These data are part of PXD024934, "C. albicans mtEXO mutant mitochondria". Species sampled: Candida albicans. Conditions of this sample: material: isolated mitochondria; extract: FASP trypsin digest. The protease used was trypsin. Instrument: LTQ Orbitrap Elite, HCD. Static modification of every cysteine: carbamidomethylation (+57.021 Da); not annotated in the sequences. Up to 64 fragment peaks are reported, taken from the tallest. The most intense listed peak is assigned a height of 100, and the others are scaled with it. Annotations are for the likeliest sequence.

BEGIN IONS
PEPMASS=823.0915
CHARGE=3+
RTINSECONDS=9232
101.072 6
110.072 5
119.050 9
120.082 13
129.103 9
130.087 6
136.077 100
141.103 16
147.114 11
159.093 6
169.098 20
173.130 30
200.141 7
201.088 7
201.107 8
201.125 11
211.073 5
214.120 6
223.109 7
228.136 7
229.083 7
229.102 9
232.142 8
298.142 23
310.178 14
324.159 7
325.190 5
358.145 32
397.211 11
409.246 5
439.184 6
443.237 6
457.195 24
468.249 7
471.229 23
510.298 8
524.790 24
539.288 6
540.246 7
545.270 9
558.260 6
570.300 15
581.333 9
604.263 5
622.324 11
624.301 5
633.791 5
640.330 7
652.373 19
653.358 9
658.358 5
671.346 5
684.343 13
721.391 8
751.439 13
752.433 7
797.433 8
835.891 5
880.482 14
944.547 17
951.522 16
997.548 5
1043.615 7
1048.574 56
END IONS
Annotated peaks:
y1	147.114
y2	310.178
y3	409.246
y4	510.298
y5	581.333
y6	652.373
y7	751.439
y8	880.482
y9	951.522
y10	1048.574
y10 2+	524.790
b2	201.125
b5	558.260
b6	671.346
b9	997.548
y1-H2O	129.103
y1-NH3	130.087
a2	173.130
internal PA-CO	141.103
internal PA	169.098
internal NL-CO	200.141
internal AE	201.088
internal PM-CO	201.107
internal VN	214.120
internal NL	228.136
internal PM	229.102
internal PAE	298.142
internal PME	358.145
internal PAEV	397.211
internal PAEVA	468.249
internal LPME	471.229
internal PAEVAA	539.288
internal PMEIV	570.300
internal PMEIVN	684.343
immonium Y	136.077
Possible sequences:
#1 SLPMEIVNLGDSYPAEVAATVYK (99%)
Modifications: none
Formula: C111H175N25O36S
Error: +7.1 ppm
Backbone bonds with an ion: 14 of 22
Observed mass: 2466.253 Da
Specificity: one end was not made by the enzyme